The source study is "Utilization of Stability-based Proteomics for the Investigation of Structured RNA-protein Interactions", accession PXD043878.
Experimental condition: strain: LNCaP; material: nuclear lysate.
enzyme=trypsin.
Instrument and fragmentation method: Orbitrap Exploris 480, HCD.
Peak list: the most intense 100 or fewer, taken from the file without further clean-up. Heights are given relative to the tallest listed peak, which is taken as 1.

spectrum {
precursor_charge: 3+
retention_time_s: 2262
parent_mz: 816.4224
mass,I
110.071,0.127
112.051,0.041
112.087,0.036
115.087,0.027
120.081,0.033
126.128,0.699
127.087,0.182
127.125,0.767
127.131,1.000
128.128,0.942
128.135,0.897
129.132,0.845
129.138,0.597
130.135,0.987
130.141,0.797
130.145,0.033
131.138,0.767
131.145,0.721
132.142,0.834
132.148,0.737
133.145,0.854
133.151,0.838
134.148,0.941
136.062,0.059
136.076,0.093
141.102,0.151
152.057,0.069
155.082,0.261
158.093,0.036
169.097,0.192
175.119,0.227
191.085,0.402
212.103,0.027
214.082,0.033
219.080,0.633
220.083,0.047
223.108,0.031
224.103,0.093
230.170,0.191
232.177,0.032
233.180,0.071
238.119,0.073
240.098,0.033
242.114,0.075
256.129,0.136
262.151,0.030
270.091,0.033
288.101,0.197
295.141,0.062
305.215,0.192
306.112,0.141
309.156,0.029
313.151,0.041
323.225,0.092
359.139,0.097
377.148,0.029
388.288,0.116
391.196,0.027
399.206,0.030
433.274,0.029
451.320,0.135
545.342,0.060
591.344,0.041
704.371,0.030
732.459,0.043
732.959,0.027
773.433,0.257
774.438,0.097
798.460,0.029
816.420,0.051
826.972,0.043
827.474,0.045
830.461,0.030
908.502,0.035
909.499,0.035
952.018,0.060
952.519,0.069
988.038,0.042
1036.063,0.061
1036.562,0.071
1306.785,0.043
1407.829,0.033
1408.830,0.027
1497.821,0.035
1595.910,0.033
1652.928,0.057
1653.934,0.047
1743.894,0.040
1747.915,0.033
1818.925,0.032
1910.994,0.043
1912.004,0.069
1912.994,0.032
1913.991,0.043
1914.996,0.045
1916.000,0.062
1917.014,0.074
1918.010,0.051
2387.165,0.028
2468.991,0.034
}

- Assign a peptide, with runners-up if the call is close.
  M[Oxidation]ASAPASYGSTTTK[TMTpro]PMGLLSR (99%)

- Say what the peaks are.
  y1 175.119 | y2 262.151 | y5 545.342 | y7 773.433 | y9 1306.785 | y10 1407.829 | y12 1595.910 | y12++ 798.460 | y13 1652.928 | y13++ 826.972 | y14++ 908.502 | y15++ 952.018 | y17++ 1036.063 | b2 219.080 | b3 306.112 | b4 377.148 | y1-NH3 158.093 | b2-CH4SO 155.082 | b3-CH4SO 242.114 | b3-H2O 288.101 | b4-CH4SO 313.151 | b4-H2O 359.139 | a2 191.085 | precursor+++ 816.420 | internal-AP-CO 141.102 | internal-AP 169.097 | internal-SAP-H2O 238.119 | internal-SAP 256.129 | internal-PMGL 399.206 | internal-TTK[TMTpro]P 732.459 | Imm-R-NH3 112.087 | Imm-Y 136.076 | whole tag 305.215 | tag reporter 126.128 | tag reporter 127.125 | tag reporter 127.131 | tag reporter 128.128 | tag reporter 128.135 | tag reporter 129.132 | tag reporter 129.138 | tag reporter 130.135 | tag reporter 130.141 | tag reporter 130.145 | tag reporter 131.138 | tag reporter 131.145 | tag reporter 132.142 | tag reporter 132.148 | tag reporter 133.145 | tag reporter 133.151 | tag reporter 134.148 | b2 isotope 220.083 | y7 isotope 774.438 | y13++ isotope 827.474 | y15++ isotope 952.519 | y17++ isotope 1036.562 | y10 isotope 1408.830 | y13 isotope 1653.934

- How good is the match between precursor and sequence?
  The deviation from the calculated m/z of 816.4246 is -2.7 ppm.

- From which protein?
  Sec1 family domain-containing protein 1 (SCFD1, Q8WVM8), residues 502 to 522.

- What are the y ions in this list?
  y1, y2, y5, y7, y9, y10, y12, y13, y14, y15 and y17.

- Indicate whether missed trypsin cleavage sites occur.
  None.